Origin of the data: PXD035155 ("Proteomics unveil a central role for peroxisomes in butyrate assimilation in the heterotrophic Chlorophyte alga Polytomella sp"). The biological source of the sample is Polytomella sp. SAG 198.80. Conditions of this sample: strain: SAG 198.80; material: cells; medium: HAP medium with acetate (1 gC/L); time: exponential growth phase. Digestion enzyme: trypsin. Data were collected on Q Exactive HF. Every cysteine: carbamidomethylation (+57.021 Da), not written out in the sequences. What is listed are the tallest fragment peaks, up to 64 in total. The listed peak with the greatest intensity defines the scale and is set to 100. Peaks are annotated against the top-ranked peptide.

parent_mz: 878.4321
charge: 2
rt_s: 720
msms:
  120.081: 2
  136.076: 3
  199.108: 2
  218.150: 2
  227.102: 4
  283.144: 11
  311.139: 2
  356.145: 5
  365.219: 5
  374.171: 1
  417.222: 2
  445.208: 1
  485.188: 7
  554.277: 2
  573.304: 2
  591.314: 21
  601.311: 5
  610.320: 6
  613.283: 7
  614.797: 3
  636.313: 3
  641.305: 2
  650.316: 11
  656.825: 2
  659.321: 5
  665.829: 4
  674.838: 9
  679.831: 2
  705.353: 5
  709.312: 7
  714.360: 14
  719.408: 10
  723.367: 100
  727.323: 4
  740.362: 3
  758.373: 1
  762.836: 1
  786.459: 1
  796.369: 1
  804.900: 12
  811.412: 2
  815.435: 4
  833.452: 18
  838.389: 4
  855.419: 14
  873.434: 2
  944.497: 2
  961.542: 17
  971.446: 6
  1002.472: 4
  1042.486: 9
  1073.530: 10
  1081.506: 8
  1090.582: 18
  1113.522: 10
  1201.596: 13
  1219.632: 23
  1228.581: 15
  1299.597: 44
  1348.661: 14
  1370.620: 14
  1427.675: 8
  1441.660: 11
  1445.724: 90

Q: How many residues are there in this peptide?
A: The peptide has 14 residues.

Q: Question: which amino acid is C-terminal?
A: It is lysine (K).

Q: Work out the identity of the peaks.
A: 218.150 y2 +AK, 365.219 y3 +F, 591.314 y5 +PE, 719.408 y6 +K, 833.452 y7 +N, 961.542 y8 +K, 1090.582 y9 +E, 1219.632 y10 +E, 610.320 y10^2, 674.838 y11^2 +E, 1445.724 y12 +P, 723.367 y12^2, 804.900 y13^2 +Y, 311.139 b2 +FY, 573.304 y5-18, 815.435 y7-18, 601.311 y10-18^2, 665.829 y11-18^2, 714.360 y12-18^2, 796.369 b13-18^2, 283.144 a2, 199.108 int(PE-28), 227.102 int(PE), 356.145 int(PEE), 374.171 int(PEF), 445.208 int(PEFA), 485.188 int(PEEE), 613.283 int(PEEEK), 727.323 int(PEEEKN), 120.081 F immonium, 136.076 Y immonium

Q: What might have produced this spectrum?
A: FYPEEEKNKPEFAK, probability 0.99

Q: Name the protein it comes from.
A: Phosphoglycerate kinase (A6XGS2, Polytomella parva), residues 159 to 172.

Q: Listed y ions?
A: y2, y3, y5, y6, y7, y8, y9, y10, y11, y12 and y13.

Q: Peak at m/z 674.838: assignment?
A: Ion y11^2 is the peak at m/z 674.838: the last 11 residues (EEEKNKPEFAK), charge 2+.